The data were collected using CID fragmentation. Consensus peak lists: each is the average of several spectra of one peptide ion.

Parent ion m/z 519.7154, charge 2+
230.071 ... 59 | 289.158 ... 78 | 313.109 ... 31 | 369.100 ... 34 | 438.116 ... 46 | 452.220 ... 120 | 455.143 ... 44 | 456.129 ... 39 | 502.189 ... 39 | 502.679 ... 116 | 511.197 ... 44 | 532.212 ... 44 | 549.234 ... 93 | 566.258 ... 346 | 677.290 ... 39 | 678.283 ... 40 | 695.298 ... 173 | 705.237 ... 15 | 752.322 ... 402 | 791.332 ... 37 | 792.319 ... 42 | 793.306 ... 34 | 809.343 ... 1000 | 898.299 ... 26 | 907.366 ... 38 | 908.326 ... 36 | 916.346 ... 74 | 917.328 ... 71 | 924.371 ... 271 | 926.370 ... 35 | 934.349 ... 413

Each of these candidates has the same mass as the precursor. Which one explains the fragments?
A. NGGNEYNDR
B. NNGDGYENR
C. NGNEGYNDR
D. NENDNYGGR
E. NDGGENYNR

Answer: E, NDGGENYNR. b and y ions matched in the spectrum: 1 for A, 2 for B, 1 for C, 4 for D and 8 for E.

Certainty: near certain, 99%
Ion assignments: 289.158 is y2; 452.220 is y3; 566.258 is y4; 695.298 is y5; 752.322 is y6; 809.343 is y7; 924.371 is y8; 230.071 is b2; 549.234 is y4-NH3; 677.290 is y5-H2O; 678.283 is y5-NH3; 791.332 is y7-H2O; 792.319 is y7-NH3; 455.143 is b5-H2O; 456.129 is b5-NH3; 511.197 is precursor-NH3 2+